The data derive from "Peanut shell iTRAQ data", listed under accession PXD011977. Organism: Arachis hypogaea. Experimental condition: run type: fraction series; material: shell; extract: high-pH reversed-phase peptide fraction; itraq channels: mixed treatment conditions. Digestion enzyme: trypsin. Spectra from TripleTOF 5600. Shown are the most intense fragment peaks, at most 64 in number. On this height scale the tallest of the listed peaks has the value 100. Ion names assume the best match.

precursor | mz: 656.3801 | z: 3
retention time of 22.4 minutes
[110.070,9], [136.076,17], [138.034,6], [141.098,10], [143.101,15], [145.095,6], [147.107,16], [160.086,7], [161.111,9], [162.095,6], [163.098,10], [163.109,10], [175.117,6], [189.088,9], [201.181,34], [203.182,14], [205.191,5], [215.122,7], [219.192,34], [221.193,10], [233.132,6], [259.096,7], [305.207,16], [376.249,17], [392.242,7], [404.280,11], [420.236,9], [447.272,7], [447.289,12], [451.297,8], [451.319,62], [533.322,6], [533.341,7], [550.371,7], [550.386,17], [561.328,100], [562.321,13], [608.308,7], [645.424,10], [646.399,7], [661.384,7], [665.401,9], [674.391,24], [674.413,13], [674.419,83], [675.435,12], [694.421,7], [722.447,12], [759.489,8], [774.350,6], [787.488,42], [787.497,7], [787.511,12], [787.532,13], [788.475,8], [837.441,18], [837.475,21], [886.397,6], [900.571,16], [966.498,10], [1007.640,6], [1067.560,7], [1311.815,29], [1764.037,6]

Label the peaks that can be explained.
561.33 (b3) | 451.32 (y1) | 837.48 (y5) | 376.25 (b1) | 550.39 (y2) | 900.57 (b6) | 674.41 (b4) | 447.29 (b2) | 722.45 (y4) | 966.50 (y6) | 665.40 (y3) | 533.34 (a3) | 787.50 (b5) | 1067.56 (y7)

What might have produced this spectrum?
(+304.21)-AANILLTEN(+0.98)GDVK(+304.21)
How sure: confident, 98%
Other candidates: none close

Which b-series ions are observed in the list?
b1, b2, b3, b4, b5 and b6.

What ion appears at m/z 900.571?
m/z 900.571, ion b6, the first 6 residues (AANILL), charge 1+.

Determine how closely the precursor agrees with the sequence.
m/z calculated: 656.3805. Resulting error: -0.6 ppm.